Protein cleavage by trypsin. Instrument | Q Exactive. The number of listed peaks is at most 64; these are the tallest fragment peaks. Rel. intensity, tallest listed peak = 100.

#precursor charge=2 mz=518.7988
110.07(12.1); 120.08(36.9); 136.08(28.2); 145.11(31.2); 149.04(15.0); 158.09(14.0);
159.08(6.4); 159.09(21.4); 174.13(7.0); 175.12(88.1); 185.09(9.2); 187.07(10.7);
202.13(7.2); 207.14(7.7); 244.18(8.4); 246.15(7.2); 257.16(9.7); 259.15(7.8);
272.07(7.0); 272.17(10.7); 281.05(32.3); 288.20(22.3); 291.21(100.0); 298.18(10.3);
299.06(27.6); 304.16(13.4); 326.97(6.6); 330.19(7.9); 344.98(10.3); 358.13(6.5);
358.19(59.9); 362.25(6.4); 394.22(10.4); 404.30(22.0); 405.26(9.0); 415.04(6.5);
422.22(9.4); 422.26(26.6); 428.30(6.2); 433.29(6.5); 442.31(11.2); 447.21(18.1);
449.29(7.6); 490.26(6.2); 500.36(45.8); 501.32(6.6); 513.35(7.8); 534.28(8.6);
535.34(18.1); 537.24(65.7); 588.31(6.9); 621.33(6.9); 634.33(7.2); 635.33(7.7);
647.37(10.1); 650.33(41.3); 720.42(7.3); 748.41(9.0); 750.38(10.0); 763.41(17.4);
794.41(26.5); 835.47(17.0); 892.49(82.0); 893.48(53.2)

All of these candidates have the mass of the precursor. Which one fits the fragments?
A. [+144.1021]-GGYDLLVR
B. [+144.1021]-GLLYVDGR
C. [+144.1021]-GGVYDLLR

[+144.1021]-GGYDLLVR, candidate A. The counts of b and y ions that match are 9 for A, 4 for B and 5 for C.

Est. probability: 0.99
Assignments:
175.12: y1
537.24: b4
500.36: y4
650.33: b5
145.11: tag ion
136.08: immonium Y
763.41: b6
835.47: y7
158.09: y1-NH3
394.22: a3
257.16: y2-NH3
422.22: b3
259.15: b2
202.13: b1
174.13: a1